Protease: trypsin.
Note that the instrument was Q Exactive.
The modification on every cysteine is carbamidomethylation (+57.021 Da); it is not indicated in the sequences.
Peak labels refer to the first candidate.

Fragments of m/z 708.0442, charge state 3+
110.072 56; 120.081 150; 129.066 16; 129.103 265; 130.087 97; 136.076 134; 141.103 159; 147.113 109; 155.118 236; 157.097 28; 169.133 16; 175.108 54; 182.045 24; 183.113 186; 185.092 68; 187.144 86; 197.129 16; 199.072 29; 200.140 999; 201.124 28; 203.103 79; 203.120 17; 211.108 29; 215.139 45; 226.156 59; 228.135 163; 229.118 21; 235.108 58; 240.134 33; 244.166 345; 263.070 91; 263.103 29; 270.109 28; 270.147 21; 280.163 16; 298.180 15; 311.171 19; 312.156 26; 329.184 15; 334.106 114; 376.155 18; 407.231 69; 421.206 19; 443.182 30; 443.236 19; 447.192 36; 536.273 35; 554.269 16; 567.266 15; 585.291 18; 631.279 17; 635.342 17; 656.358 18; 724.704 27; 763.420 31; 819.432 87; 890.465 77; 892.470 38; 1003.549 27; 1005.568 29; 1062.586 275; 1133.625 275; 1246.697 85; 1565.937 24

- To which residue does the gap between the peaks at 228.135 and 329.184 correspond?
  Gap: 101.049 | Match: threonine (T) | Residue mass: 101.048

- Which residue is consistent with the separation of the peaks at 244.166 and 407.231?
  The difference is 163.065, which corresponds to tyrosine (Y), residue mass 163.063.

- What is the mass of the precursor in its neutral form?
  2121.111 Da [(m/z − 1.00728) × 3].

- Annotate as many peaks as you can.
  147.113 -> y1+ +K | 244.166 -> y2+ +P | 407.231 -> y3+ +Y | 536.273 -> y4+ +E | 635.342 -> y5+ +V | 1005.568 -> y8+ +LEK | 1062.586 -> y9+ +G | 1133.625 -> y10+ +A | 1246.697 -> y11+ +L | 228.135 -> b2+ +NI | 329.184 -> b3+ +T | 129.103 -> y1-H2O+ | 130.087 -> y1-NH3+ | 226.156 -> y2-H2O+ | 211.108 -> b2-NH3+ | 311.171 -> b3-H2O+ | 312.156 -> b3-NH3+ | 200.140 -> a2+ | 129.066 -> int. AG | 175.108 -> int. TT-CO | 185.092 -> int. TT-H2O | 187.144 -> int. IT-CO | 197.129 -> int. IT-H2O | 201.124 -> int. ID-CO | 203.103 -> int. TT | 215.139 -> int. IT | 229.118 -> int. ID | 263.070 -> int. DM(+15.99) | 334.106 -> int. DM(+15.99)A | 376.155 -> int. IDM(+15.99) | 447.192 -> int. IDM(+15.99)A | 136.076 -> imm Y

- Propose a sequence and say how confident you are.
  NITTIDM(+15.99)ALAGLEKVEYPK
Est. probability: 0.99

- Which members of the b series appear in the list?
  b2 and b3.